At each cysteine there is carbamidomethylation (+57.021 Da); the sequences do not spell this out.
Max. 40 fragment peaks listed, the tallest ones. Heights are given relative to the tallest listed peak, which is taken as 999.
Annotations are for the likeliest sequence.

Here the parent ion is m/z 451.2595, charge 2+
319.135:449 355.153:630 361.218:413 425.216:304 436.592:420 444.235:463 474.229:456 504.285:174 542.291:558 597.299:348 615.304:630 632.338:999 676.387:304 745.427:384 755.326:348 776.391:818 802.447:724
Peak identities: 504.285 y5+, 542.291 b6+, 615.304 y6-NH3+, 632.338 y6+, 745.427 y7+, 802.447 y8+
Sequence: VGLQGSVNK (high, 99%)
Modified residues: none
Calculated mass: 900.5029 Da
Error: +1.7 ppm
Share of listed intensity explained: 41%
Bond coverage: 5 of 8
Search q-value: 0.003
Neutral mass: 900.504 Da
Residues whose order the peaks leave open: G5-S6, V7-K9

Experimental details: The analysed material came from Flavobacterium johnsoniae. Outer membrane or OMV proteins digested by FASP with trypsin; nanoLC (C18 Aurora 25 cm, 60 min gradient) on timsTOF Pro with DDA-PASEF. The sample: medium: CYE medium. Digestion: trypsin. MS/MS acquired on timsTOF Pro.